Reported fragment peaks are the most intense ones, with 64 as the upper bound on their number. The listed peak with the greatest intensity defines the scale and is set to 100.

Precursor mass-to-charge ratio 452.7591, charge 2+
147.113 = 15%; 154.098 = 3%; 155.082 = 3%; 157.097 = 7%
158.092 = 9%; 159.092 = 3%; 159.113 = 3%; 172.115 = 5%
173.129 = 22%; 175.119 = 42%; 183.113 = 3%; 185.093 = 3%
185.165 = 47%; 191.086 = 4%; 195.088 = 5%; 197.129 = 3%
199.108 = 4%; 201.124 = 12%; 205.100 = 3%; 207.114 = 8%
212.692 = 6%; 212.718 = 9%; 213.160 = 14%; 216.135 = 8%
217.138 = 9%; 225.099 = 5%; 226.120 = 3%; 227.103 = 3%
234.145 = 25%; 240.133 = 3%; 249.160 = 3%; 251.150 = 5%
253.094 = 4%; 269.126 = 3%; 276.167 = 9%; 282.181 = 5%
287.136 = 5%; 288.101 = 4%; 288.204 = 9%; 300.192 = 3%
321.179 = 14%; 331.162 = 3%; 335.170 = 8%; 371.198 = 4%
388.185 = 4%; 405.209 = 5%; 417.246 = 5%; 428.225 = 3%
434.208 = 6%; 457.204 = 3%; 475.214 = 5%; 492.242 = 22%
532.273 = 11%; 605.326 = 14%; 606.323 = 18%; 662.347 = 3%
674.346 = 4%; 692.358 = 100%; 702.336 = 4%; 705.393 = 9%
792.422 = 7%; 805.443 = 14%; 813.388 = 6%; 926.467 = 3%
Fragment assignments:
mz,ion
175.119,y1
405.209,y3
492.242,y4
605.326,y5
692.358,y6
805.443,y7
213.160,b2
300.192,b3
158.092,y1-NH3
287.136,y2-NH3
388.185,y3-NH3
475.214,y4-NH3
674.346,y6-H2O
282.181,b3-H2O
185.165,a2
173.129,int(LS-CO)
183.113,int(LS-H2O)
201.124,int(LS)
Likeliest peptide: VLSISTER (confident, 99%)
Calculated monoisotopic mass: 903.5025 Da | Intensity explained: 54% | Bonds covered: 6 of 7 | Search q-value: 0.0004 | Source protein: BRCA2-interacting transcriptional repressor EMSY (EMSY, Q7Z589) | Observed mass: 903.504 Da

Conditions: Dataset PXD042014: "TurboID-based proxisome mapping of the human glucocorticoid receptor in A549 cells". The biological material was derived from Homo sapiens. Protease for the digest: trypsin. The measurements used Q Exactive HF as the mass spectrometer and HCD for fragmentation.